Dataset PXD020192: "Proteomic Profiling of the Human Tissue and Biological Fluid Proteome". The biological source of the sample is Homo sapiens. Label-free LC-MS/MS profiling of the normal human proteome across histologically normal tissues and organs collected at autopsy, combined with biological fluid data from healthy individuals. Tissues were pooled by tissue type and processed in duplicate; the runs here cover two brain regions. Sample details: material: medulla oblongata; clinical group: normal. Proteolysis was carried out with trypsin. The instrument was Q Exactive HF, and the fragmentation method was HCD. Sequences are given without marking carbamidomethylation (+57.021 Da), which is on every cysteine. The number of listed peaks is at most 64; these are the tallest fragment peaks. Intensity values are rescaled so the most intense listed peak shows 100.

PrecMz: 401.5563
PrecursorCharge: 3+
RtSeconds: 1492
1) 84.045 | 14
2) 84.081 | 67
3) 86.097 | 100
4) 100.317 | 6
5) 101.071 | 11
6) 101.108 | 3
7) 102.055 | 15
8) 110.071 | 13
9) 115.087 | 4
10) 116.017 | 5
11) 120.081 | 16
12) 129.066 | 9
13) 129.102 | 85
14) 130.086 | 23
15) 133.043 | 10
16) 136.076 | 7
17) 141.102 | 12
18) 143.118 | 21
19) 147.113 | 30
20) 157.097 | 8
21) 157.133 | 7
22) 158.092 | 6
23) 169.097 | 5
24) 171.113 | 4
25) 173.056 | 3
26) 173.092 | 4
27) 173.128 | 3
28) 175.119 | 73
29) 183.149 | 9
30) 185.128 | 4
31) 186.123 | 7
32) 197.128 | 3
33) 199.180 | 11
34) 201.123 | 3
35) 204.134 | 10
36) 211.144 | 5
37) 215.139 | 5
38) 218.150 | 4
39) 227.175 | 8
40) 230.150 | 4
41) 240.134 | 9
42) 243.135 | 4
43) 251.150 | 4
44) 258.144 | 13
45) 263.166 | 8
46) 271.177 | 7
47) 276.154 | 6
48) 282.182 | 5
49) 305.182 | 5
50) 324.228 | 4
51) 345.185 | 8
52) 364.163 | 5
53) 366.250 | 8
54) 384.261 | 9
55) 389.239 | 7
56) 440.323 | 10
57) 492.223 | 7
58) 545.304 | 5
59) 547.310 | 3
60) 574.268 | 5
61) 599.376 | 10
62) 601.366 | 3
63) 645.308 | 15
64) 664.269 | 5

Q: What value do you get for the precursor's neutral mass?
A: By the relation M = (m/z − 1.00728) × 3, M is 1201.647 Da.

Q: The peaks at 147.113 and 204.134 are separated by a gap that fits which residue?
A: The spacing comes out at 57.021. That corresponds to glycine (G), residue mass 57.021.

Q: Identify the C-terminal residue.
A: That is lysine (K).

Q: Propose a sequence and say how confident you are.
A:
  KLVVVGDGACGK	0.99

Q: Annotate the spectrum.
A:
  84.081 imm. K-NH3
  86.097 imm. L/I
  101.108 a1
  129.102 y1-H2O
  130.086 y1-NH3
  133.043 imm. C(cam)
  147.113 y1
  186.123 y2-H2O
  204.134 y2
  324.228 b3-NH3
  364.163 y3
  440.323 b4
  492.223 y5
  664.269 y7

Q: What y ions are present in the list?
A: y1, y2, y3, y5 and y7.

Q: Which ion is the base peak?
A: The peak at m/z 86.097 is the ion imm. L/I, which here means the immonium ion of leucine or isoleucine.